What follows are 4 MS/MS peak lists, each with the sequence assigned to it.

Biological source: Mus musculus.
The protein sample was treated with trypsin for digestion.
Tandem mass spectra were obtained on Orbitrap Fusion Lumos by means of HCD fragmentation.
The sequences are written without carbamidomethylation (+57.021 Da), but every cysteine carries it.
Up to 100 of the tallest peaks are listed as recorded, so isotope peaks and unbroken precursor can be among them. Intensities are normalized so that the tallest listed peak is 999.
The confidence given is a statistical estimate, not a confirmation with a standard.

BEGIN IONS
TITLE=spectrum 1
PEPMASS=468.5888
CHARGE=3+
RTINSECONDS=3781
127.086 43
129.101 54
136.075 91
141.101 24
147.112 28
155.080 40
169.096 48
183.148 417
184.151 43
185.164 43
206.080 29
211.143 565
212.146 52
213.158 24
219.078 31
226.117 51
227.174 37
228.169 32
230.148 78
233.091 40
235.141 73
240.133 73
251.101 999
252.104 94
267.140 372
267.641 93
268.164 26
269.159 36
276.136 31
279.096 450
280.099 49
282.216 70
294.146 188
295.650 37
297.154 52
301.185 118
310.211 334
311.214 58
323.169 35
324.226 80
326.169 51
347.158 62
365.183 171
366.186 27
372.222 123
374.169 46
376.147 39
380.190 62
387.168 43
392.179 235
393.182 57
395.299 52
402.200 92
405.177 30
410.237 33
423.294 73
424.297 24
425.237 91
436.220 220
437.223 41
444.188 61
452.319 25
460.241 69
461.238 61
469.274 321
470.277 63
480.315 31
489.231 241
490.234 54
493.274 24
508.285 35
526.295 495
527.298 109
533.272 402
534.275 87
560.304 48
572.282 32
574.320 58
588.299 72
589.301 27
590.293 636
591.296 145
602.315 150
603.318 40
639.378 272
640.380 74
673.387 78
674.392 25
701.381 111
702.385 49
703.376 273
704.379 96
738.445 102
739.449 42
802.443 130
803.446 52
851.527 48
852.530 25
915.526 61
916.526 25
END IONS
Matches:
1. DYLPLVLGPAAM[+15.9949]K - 99%
Cleavages seen: 11 of 12
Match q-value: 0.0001
Residues the ladder does not order: D1-Y2
Explained peaks: 147.11: y(1); 294.15: y(2); 365.18: y(3); 436.22: y(4); 533.27: y(5); 267.14: y(5)^2+; 590.29: y(6); 295.65: y(6)^2+; 703.38: y(7); 802.44: y(8); 915.53: y(9); 279.10: b(2); 392.18: b(3); 489.23: b(4); 602.32: b(5); 701.38: b(6); 129.10: y(1)-18; 230.15: y(2)-64; 276.14: y(2)-18; 301.19: y(3)-64; 372.22: y(4)-64; 469.27: y(5)-64; 235.14: y(5)-64^2+; 526.30: y(6)-64; 639.38: y(7)-64; 738.45: y(8)-64; 851.53: y(9)-64; 374.17: b(3)-18; 251.10: a(2); 461.24: a(4); 574.32: a(5); 673.39: a(6); 702.39: parent^2+; 127.09: internal-GP-28; 141.10: internal-PA-28; 155.08: internal-GP; 169.10: internal-PA; 183.15: internal-LP-28; 185.16: internal-LV-28; 211.14: internal-LP; 213.16: internal-LV; 219.08: internal-AM[+15.9949]; 226.12: internal-GPA; 240.13: internal-PAA; 268.16: internal-LGP; 297.15: internal-GPAA; 310.21: internal-PLV; 324.23: internal-LPL; 387.17: internal-PAAM[+15.9949]; 423.29: internal-LPLV; 480.32: internal-PLVLG; 136.08: imm. Y; 184.15: internal-LP-28 isotope; 212.15: internal-LP isotope; 252.10: a(2) isotope; 267.64: y(5)^2+ isotope; 280.10: b(2) isotope; 311.21: internal-PLV isotope; 366.19: y(3) isotope; 393.18: b(3) isotope; 424.30: internal-LPLV isotope; 437.22: y(4) isotope; 470.28: y(5)-64 isotope; 490.23: b(4) isotope; 527.30: y(6)-64 isotope; 534.28: y(5) isotope; 591.30: y(6) isotope; 603.32: b(5) isotope; 640.38: y(7)-64 isotope; 674.39: a(6) isotope; 704.38: y(7) isotope; 739.45: y(8)-64 isotope; 803.45: y(8) isotope; 852.53: y(9)-64 isotope; 916.53: y(9) isotope

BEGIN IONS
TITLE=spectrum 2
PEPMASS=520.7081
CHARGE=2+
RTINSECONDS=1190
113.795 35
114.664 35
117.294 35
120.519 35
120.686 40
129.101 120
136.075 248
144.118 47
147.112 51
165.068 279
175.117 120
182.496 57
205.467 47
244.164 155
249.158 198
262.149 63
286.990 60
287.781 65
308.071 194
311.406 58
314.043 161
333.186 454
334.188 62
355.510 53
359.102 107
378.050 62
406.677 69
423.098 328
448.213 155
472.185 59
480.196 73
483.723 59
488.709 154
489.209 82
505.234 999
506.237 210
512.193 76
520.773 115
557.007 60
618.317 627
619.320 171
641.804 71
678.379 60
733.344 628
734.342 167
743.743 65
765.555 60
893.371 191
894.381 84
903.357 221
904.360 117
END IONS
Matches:
1. M[+15.9949]CDIGDASR - 99%
Cleavages seen: 8 of 8
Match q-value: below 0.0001
Residues the ladder does not order: none
Explained peaks: 175.12: y(1); 262.15: y(2); 333.19: y(3); 448.21: y(4); 505.23: y(5); 618.32: y(6); 733.34: y(7); 893.37: y(8); 308.07: b(2); 423.10: b(3); 359.10: b(3)-64; 472.19: b(4)-64; 488.71: parent-64^2+; 512.19: parent-17^2+; 334.19: y(3) isotope; 489.21: parent-64^2+ isotope; 506.24: y(5) isotope; 619.32: y(6) isotope; 734.34: y(7) isotope; 894.38: y(8) isotope

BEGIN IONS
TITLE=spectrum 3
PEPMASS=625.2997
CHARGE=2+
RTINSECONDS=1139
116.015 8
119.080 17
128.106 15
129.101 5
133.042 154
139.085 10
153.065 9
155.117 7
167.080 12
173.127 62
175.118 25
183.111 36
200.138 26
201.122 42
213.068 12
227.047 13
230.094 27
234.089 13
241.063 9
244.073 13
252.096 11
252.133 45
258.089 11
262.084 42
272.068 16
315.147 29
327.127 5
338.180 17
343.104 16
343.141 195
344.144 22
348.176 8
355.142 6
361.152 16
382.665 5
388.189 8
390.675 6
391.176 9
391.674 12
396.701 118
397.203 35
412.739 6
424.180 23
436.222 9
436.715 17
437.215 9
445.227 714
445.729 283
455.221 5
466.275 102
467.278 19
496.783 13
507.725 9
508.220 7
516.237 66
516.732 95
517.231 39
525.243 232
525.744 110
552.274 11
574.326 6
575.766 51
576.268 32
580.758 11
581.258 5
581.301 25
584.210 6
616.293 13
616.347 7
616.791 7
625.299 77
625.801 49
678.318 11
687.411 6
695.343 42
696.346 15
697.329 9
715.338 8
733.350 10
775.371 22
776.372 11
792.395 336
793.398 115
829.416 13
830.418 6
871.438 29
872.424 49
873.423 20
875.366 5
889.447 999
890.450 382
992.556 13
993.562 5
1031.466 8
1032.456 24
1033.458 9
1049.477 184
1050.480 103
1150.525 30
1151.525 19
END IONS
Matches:
1. VTCPPNDKYR - 99%
Cleavages seen: 9 of 9
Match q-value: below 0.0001
Residues the ladder does not order: none
Explained peaks: 175.12: y(1); 338.18: y(2); 466.28: y(3); 581.30: y(4); 695.34: y(5); 348.18: y(5)^2+; 792.40: y(6); 396.70: y(6)^2+; 889.45: y(7); 445.23: y(7)^2+; 1049.48: y(8); 525.24: y(8)^2+; 1150.53: y(9); 575.77: y(9)^2+; 201.12: b(2); 361.15: b(3); 678.32: y(5)-17; 775.37: y(6)-17; 388.19: y(6)-17^2+; 871.44: y(7)-18; 872.42: y(7)-17; 436.22: y(7)-18^2+; 436.72: y(7)-17^2+; 1031.47: y(8)-18; 1032.46: y(8)-17; 516.24: y(8)-18^2+; 516.73: y(8)-17^2+; 183.11: b(2)-18; 343.14: b(3)-18; 173.13: a(2); 616.29: parent-18^2+; 625.30: parent^2+; 230.09: internal-CP-28; 234.09: internal-TC-28; 244.07: internal-TC-18; 258.09: internal-CP; 262.08: internal-TC; 327.13: internal-PND; 355.14: internal-CPP; 424.18: internal-PPND; 455.22: internal-PNDK; 552.27: internal-PPNDK; 715.34: internal-PPNDKY; 133.04: imm. C(cam); 344.14: b(3)-18 isotope; 397.20: y(6)^2+ isotope; 437.22: y(7)-17^2+ isotope; 445.73: y(7)^2+ isotope; 467.28: y(3) isotope; 517.23: y(8)-17^2+ isotope; 525.74: y(8)^2+ isotope; 576.27: y(9)^2+ isotope; 616.79: parent-18^2+ isotope; 625.80: parent^2+ isotope; 696.35: y(5) isotope; 776.37: y(6)-17 isotope; 793.40: y(6) isotope; 873.42: y(7)-17 isotope; 890.45: y(7) isotope; 1033.46: y(8)-17 isotope; 1050.48: y(8) isotope; 1151.53: y(9) isotope

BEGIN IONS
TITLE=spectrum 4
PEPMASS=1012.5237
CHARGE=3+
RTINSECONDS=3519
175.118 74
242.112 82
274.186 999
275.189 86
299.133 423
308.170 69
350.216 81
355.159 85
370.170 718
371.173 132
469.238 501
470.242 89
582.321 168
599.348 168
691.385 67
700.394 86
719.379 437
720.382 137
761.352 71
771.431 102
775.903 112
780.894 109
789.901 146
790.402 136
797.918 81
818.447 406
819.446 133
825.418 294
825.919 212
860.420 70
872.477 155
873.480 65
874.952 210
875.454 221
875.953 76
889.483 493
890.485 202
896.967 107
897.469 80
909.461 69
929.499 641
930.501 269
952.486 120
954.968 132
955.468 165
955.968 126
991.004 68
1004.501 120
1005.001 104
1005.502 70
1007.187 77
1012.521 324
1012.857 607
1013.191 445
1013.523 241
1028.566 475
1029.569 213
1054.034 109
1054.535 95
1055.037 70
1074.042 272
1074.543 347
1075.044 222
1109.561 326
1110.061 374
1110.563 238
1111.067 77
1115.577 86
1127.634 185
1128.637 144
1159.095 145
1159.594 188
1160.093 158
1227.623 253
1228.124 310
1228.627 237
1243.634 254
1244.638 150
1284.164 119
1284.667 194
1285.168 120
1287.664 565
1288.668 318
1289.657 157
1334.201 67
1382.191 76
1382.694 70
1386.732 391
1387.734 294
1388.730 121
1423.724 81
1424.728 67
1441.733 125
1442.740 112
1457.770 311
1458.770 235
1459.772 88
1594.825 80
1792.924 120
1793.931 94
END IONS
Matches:
1. [+42.0106]-AQGAVIHVAPEQPTHAVCVVGTATPLDVR - 99%
Cleavages seen: 23 of 28
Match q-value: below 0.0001
Residues the ladder does not order: A1-Q2, P10-E11, P13-T14, P25-D27
Explained peaks: 175.12: y(1); 274.19: y(2); 599.35: y(5); 700.39: y(6); 771.43: y(7); 872.48: y(8); 929.50: y(9); 1028.57: y(10); 1127.63: y(11); 1287.66: y(12); 1386.73: y(13); 1457.77: y(14); 1594.83: y(15); 797.92: y(15)^2+; 1792.92: y(17); 896.97: y(17)^2+; 1074.04: y(20)^2+; 1109.56: y(21)^2+; 1159.10: y(22)^2+; 1227.62: y(23)^2+; 1284.16: y(24)^2+; 242.11: b(2); 299.13: b(3); 370.17: b(4); 469.24: b(5); 582.32: b(6); 719.38: b(7); 818.45: b(8); 889.48: b(9); 1115.58: b(11); 1243.63: b(12); 1441.73: b(14); 789.90: b(15)^2+; 825.42: b(16)^2+; 874.95: b(17)^2+; 954.97: b(18)^2+; 1004.50: b(19)^2+; 1054.03: b(20)^2+; 952.49: y(18)-17^2+; 1423.72: b(14)-18; 780.89: b(15)-18^2+; 691.39: a(7); 1012.52: parent^3+; 308.17: internal-HVA; 350.22: internal-VIH; 355.16: internal-PEQ; 275.19: y(2) isotope; 371.17: b(4) isotope; 470.24: b(5) isotope; 720.38: b(7) isotope; 790.40: b(15)^2+ isotope; 819.45: b(8) isotope; 825.92: b(16)^2+ isotope; 873.48: y(8) isotope; 875.45: b(17)^2+ isotope; 875.95: b(17)^2+ 2nd isotope; 890.49: b(9) isotope; 897.47: y(17)^2+ isotope; 930.50: y(9) isotope; 955.47: b(18)^2+ isotope; 955.97: b(18)^2+ 2nd isotope; 1005.00: b(19)^2+ isotope; 1005.50: b(19)^2+ 2nd isotope; 1012.86: parent^3+ isotope; 1013.19: parent^3+ 2nd isotope; 1013.52: parent^3+ 3rd isotope; 1029.57: y(10) isotope; 1054.54: b(20)^2+ isotope; 1055.04: b(20)^2+ 2nd isotope; 1074.54: y(20)^2+ isotope; 1075.04: y(20)^2+ 2nd isotope; 1110.06: y(21)^2+ isotope; 1110.56: y(21)^2+ 2nd isotope; 1111.07: y(21)^2+ 3rd isotope; 1128.64: y(11) isotope; 1159.59: y(22)^2+ isotope; 1160.09: y(22)^2+ 2nd isotope; 1228.12: y(23)^2+ isotope; 1228.63: y(23)^2+ 2nd isotope; 1244.64: b(12) isotope; 1284.67: y(24)^2+ isotope; 1285.17: y(24)^2+ 2nd isotope; 1288.67: y(12) isotope; 1387.73: y(13) isotope; 1388.73: y(13) 2nd isotope; 1424.73: b(14)-18 isotope; 1442.74: b(14) isotope; 1458.77: y(14) isotope; 1459.77: y(14) 2nd isotope; 1793.93: y(17) isotope